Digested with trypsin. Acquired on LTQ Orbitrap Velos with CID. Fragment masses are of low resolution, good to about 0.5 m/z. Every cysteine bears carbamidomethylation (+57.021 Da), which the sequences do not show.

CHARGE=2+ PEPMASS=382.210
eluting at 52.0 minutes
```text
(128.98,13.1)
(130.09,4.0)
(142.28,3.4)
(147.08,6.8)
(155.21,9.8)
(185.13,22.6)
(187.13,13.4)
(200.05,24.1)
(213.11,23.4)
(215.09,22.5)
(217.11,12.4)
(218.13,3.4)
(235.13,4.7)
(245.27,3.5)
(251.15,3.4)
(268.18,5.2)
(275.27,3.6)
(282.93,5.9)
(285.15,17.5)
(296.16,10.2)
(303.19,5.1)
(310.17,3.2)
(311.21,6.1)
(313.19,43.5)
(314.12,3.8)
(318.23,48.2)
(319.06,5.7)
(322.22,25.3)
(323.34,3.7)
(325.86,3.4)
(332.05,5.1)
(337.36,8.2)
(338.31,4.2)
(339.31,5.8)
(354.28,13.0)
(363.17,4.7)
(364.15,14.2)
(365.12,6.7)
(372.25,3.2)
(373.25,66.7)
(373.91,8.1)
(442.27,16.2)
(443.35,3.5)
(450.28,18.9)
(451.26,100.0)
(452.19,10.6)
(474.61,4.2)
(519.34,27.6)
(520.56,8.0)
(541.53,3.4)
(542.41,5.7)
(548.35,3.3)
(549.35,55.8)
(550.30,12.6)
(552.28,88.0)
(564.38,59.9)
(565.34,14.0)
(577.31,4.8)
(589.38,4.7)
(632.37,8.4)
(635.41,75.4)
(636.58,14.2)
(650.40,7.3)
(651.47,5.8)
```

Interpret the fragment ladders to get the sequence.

The precursor is at m/z 382.210, its charge is 2+, and its neutral mass is 762.405 Da.

y series, C-terminal residue first, counted from water plus a proton (19.018):
y2 322.22: +303.20 = possibly F + R, or M(+15.99) + R (order not shown)
y3 451.26: +129.04 = E
y4 564.38: +113.12 = L/I
y5 635.41: +71.03 = A
MH+ exceeds the last y ion by 128.00, corresponding to possibly K/Q, or A + G (order not shown)

b ladder, starting at 1.007 for a proton, read from the N-terminus:
b(n) 128.98: +127.97 = possibly K/Q, or A + G (order not shown)
b(n) 200.05: +71.07 = A
b(n) 313.19: +113.14 = L/I
b(n) 442.27: +129.08 = E
b(n) 589.38: +147.11 = F
Delta (MH+ - H2O - last b): 156.02 = R

Reading, N- to C-terminus: (127.97 Da)ALEFR (unresolved stretches are given as masses). Read L as L or I.

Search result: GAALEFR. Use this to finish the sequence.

The gap of 127.97 is GA, calculated 128.059.
The whole peptide comes to 762.402 Da, against 762.405 measured.

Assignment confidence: very high
Identified fragments: 128.98 (b2), 200.05 (b3), 313.19 (b4), 318.23 (y5^2+), 322.22 (y2), 373.25 (p-H2O^2+), 442.27 (b5), 443.35 (b5 isotope), 451.26 (y3), 452.19 (y3 isotope), 564.38 (y4), 565.34 (y4 isotope), 589.38 (b6), 635.41 (y5), 636.58 (y5 isotope)